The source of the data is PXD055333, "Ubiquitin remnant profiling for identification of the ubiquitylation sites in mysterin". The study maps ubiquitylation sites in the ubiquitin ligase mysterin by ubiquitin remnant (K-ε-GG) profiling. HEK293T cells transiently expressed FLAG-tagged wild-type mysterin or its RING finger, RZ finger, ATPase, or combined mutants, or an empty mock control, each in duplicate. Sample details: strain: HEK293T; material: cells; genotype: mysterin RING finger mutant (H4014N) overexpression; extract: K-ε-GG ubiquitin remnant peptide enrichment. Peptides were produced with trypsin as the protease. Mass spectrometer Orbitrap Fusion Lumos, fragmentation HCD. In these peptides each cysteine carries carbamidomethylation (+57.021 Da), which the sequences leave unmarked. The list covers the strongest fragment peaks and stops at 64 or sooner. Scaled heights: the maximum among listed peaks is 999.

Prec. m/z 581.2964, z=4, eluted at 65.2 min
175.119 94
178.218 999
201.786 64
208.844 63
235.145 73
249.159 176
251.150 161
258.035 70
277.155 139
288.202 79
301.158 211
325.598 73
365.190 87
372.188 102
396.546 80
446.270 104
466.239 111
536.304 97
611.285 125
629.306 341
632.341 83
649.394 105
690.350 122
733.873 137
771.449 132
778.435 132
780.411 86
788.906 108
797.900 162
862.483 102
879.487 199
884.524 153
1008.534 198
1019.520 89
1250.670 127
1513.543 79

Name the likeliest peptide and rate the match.
1. LHNTYVGASEK(+114.04)ETELEFLK (firm, 99%)

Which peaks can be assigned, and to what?
251.15  b2
365.19  b3
372.19  internal EK(+114.04)
466.24  b4
536.30  y4
611.29  b5-H2O
629.31  b5
649.39  y5
690.35  y10 2+
733.87  y11 2+
778.44  y6
788.91  y13-H2O 2+
797.90  y13 2+
879.49  y7
1008.53  y8
1250.67  y9